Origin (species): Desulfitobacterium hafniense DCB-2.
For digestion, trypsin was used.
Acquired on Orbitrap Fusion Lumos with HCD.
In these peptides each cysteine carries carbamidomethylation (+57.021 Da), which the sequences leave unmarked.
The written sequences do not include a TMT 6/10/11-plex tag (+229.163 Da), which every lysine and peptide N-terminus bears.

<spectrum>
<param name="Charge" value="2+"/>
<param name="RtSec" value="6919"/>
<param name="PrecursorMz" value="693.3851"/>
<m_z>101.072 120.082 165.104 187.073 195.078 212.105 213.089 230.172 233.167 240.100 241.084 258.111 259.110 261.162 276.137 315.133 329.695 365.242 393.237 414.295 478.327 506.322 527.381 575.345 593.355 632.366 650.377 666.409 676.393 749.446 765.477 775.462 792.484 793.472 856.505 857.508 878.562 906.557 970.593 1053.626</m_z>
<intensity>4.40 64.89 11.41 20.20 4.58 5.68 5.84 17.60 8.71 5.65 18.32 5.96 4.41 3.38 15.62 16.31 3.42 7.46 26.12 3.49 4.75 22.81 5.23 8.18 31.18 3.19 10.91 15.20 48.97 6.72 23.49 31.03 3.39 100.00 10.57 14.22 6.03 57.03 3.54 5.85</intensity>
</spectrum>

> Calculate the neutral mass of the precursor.
1384.756 Da = 2 × (m/z − 1.00728).

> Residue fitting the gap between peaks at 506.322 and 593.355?
Gap 87.033: serine (S), residue mass 87.032.

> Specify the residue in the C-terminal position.
G = glycine.

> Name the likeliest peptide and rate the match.
YLSTVLFQEG
ID confidence: 99%

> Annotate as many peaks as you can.
101.072 -> Q immonium, 120.082 -> F immonium, 187.073 -> y2-H2O, 230.172 -> tag ion, 233.167 -> LF-CO internal, 240.100 -> QE-H2O internal, 258.111 -> QE internal, 261.162 -> LF internal, 276.137 -> FQ internal, 315.133 -> y3-H2O, 365.242 -> a1, 393.237 -> b1, 478.327 -> a2, 506.322 -> b2, 575.345 -> b3-H2O, 593.355 -> b3, 676.393 -> b4-H2O, 765.477 -> a5, 775.462 -> b5-H2O, 793.472 -> b5, 878.562 -> a6, 906.557 -> b6, 1053.626 -> b7